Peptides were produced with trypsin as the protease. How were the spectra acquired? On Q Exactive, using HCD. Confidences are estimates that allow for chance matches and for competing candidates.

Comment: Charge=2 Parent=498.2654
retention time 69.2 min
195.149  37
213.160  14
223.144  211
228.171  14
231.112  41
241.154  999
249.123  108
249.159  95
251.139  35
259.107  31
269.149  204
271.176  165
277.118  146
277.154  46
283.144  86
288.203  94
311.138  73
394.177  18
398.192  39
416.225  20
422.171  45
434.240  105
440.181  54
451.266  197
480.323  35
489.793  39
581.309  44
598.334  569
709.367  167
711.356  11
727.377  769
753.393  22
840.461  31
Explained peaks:
ion	m/z
a2	241.15
EF-CO internal	249.12
YL-CO internal	249.16
b2-H2O	251.14
EF-H2O internal	259.11
b2	269.15
y2-NH3	271.18
EF internal	277.12
YL internal	277.15
FY-CO internal	283.14
y2	288.20
FY internal	311.14
b3	398.19
EFY-H2O internal	422.17
y3-NH3	434.24
EFY internal	440.18
y3	451.27
y4-NH3	581.31
y4	598.33
y5-H2O	709.37
y5	727.38
y6	840.46
Suggested sequence: [Delta:H(2)C(2)]-ELEFYLR
Match confidence: good, 90%
Other possibilities: none in contention
Modifications: an acetaldehyde adduct on the N-terminus; Precursor mass error: +3.9 ppm; Intensity explained: 90%; Backbone bonds with an ion: 5 of 6; Protein's organism: Homo sapiens; Precursor neutral mass: 994.516 Da